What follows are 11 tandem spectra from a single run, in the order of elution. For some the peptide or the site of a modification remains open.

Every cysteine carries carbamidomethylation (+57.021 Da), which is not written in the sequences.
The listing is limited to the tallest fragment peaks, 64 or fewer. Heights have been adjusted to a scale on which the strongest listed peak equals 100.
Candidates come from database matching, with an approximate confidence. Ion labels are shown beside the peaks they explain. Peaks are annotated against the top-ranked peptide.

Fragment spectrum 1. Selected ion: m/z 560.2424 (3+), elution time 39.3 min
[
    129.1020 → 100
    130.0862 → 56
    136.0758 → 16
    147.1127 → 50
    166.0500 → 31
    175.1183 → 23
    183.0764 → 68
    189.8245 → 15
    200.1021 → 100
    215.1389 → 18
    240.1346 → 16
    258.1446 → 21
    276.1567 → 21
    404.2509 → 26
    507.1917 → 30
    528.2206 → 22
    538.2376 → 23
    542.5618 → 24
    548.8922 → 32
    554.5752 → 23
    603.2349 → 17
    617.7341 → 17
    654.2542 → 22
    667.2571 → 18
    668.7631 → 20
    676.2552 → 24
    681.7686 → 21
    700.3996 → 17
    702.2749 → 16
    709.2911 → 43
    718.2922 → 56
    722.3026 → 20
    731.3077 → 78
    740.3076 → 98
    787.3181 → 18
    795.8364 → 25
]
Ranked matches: not identified

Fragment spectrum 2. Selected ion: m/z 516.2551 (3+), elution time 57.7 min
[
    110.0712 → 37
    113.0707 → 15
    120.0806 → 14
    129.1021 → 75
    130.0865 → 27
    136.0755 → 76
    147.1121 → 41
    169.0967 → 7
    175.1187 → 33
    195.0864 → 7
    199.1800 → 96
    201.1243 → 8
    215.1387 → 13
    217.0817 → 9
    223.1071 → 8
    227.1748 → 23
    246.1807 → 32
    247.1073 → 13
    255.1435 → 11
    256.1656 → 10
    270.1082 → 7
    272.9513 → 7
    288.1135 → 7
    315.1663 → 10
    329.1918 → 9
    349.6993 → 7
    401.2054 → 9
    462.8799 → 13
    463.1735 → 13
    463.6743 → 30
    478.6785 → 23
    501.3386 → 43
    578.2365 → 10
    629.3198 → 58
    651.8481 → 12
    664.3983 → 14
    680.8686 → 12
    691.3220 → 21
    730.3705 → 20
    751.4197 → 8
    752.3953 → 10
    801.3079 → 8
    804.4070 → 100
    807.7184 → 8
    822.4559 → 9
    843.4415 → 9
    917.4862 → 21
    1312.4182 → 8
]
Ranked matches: no reliable match

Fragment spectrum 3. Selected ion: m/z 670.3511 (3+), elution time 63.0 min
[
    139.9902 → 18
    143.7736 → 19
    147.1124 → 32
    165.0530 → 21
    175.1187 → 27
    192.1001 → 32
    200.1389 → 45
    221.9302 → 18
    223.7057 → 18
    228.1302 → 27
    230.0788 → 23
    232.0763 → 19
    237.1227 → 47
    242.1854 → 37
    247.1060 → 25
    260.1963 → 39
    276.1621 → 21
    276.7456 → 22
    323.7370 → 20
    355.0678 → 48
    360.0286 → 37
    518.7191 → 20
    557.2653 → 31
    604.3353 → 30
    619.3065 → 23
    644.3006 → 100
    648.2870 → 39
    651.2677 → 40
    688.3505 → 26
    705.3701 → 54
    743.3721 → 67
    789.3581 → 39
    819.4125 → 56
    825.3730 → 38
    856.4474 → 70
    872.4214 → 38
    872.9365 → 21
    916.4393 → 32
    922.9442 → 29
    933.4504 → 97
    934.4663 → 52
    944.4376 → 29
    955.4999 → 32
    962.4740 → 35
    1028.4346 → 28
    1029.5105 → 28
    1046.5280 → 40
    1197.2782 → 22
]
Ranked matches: none found

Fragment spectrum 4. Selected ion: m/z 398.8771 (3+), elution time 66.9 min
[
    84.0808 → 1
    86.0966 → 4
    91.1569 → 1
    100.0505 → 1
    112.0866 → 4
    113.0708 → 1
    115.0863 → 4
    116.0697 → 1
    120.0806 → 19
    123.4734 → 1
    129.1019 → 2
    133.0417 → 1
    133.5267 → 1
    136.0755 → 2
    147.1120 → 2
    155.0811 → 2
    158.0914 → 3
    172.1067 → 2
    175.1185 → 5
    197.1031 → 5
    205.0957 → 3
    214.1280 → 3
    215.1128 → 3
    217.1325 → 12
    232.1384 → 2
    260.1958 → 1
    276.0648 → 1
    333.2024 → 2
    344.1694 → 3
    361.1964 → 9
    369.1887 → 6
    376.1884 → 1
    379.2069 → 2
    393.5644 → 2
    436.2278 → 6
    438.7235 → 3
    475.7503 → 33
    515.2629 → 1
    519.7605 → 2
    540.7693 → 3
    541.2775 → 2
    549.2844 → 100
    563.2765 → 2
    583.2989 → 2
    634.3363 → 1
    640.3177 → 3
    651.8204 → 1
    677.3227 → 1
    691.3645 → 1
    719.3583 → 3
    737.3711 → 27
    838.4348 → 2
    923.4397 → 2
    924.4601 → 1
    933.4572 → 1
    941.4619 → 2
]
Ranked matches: no confident match

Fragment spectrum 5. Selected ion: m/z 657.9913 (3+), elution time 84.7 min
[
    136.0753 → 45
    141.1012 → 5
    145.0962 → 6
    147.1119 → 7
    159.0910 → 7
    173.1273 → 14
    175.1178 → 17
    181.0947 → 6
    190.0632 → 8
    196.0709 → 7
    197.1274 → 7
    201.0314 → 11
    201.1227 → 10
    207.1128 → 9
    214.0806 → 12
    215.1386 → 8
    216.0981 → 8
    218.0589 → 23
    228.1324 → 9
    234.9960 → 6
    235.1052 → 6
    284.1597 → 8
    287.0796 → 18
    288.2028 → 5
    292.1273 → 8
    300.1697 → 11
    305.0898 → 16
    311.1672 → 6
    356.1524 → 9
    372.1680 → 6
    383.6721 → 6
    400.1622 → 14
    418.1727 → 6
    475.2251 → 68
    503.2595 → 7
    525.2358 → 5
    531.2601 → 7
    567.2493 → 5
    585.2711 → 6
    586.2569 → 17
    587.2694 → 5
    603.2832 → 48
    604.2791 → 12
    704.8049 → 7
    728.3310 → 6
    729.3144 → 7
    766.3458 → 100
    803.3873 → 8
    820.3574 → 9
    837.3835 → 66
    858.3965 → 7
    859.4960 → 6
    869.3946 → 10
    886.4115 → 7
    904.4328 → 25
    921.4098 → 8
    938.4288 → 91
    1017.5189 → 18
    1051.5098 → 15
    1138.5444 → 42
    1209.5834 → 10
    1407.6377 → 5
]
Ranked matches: unassigned

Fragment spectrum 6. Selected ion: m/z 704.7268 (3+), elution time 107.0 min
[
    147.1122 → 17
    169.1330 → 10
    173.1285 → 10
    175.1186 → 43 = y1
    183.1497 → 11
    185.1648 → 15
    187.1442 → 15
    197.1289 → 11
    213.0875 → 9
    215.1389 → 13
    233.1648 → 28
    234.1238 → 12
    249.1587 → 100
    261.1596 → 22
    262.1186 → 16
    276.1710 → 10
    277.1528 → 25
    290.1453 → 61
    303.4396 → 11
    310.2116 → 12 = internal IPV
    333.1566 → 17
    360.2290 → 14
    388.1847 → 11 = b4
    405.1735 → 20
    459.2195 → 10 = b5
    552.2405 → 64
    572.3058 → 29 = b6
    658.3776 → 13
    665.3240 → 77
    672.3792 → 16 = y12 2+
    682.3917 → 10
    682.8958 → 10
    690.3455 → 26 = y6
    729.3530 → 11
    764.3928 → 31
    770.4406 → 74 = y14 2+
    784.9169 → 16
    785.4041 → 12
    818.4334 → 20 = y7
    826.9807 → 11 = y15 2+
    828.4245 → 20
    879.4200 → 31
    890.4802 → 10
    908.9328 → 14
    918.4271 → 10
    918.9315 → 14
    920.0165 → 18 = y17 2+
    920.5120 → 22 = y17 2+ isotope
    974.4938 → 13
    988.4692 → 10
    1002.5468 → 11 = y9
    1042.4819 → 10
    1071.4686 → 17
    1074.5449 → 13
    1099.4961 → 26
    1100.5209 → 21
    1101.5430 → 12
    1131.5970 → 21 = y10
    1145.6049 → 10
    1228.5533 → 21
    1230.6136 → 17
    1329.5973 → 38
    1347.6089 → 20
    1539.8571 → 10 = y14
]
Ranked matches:
1. SGKDAIPVLVEALKEEGSLR via the M+1 peak (90%)
Likely interfering peptide: LYETFKTEGYDVLFDDR, 3+, precursor 704.34. Ions: b2 277.1528, y2 290.1453, y3 405.1735, y4 552.2405, y5 665.3240, y6 764.3928, y7 879.4200, y8 1042.4819, y10 1228.5533, y11 1329.5973, b11 1347.6089

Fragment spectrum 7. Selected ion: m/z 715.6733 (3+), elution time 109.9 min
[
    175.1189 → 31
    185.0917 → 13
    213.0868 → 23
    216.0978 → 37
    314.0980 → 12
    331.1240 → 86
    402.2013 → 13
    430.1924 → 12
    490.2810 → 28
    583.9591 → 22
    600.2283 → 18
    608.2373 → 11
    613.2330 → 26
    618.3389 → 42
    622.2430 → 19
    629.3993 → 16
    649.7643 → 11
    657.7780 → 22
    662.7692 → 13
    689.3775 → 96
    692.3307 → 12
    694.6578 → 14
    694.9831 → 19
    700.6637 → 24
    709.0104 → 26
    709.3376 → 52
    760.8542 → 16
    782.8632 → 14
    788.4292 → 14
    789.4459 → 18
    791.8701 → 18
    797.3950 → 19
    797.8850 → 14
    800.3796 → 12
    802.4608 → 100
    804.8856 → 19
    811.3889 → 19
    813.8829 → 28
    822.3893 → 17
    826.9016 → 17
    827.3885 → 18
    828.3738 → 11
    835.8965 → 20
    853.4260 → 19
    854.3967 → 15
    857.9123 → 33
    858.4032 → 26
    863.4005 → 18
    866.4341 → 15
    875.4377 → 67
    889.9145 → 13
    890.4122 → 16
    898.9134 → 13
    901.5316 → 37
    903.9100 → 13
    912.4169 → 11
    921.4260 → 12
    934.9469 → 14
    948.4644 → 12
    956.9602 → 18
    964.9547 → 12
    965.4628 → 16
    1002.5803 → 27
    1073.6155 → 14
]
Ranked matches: unassigned

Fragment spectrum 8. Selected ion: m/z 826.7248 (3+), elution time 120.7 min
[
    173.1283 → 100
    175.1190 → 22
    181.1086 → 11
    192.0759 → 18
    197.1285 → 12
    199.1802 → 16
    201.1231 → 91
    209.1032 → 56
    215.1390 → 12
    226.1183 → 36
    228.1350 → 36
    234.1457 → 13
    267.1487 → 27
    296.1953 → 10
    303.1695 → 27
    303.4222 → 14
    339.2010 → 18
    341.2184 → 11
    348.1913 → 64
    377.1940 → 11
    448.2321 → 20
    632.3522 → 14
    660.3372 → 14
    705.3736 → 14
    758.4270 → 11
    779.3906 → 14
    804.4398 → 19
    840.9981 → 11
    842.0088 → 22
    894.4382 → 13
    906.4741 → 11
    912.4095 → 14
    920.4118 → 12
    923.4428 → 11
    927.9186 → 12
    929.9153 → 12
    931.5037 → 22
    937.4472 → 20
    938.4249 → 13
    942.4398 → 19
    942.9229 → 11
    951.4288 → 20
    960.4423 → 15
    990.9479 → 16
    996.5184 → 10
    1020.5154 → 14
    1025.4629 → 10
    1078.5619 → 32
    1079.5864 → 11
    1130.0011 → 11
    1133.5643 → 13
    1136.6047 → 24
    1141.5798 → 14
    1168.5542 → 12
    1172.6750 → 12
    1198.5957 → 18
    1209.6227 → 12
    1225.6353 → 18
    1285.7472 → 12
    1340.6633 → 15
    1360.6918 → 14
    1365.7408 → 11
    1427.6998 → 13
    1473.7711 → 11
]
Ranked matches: no peptide assigned

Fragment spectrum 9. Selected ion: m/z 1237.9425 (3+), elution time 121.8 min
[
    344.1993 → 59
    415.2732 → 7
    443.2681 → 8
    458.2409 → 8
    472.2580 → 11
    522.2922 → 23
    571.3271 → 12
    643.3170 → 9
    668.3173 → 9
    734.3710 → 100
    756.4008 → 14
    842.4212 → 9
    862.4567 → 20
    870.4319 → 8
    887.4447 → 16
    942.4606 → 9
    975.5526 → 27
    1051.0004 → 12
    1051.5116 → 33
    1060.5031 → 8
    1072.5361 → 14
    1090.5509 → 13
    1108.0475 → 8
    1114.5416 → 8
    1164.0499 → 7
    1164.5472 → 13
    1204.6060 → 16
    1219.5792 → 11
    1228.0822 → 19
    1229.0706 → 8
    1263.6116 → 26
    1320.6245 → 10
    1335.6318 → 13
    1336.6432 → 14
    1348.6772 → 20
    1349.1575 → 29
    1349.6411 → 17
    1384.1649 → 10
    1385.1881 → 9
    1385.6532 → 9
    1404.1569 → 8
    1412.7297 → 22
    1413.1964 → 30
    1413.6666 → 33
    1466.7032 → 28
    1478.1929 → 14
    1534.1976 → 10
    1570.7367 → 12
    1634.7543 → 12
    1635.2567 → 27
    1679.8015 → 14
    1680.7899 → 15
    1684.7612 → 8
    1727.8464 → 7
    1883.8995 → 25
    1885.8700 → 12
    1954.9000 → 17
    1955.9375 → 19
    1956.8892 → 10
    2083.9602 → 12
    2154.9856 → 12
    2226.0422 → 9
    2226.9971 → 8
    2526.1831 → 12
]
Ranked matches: unidentified

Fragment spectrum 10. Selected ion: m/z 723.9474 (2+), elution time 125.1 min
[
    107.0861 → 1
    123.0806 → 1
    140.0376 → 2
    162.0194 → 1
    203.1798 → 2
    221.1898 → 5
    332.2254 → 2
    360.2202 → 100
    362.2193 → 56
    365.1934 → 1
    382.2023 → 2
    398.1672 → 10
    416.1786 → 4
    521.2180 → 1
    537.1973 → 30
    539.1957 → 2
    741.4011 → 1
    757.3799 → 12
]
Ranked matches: not identified

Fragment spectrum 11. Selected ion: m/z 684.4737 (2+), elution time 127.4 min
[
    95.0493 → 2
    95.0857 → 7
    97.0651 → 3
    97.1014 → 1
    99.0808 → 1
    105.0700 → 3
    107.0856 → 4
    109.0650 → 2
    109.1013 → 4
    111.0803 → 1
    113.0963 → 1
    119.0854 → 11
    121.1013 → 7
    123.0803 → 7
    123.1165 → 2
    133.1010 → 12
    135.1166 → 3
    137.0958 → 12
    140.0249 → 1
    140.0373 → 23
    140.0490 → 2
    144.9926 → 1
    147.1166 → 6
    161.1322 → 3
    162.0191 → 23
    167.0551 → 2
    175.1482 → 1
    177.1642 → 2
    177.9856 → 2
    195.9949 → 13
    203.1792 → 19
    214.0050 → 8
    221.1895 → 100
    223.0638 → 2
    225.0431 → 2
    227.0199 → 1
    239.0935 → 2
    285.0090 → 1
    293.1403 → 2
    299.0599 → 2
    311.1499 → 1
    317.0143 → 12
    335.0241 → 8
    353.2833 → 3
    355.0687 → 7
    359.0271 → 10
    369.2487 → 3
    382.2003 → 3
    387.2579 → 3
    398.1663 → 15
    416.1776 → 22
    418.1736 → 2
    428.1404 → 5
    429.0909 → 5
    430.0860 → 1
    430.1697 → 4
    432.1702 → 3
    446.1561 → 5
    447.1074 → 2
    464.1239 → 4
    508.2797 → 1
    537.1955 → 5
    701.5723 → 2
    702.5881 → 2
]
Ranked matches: not identified

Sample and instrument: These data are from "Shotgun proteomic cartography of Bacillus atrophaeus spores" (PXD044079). The sample material stems from Bacillus atrophaeus ATCC 9372. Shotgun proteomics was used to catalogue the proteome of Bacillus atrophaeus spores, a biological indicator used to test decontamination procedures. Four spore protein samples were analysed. Sample details: strain: ATCC 9372; material: spores; extract: SDS-PAGE single band, trypsin digest. Proteolysis: trypsin. Mass spectrometer: Q Exactive HF.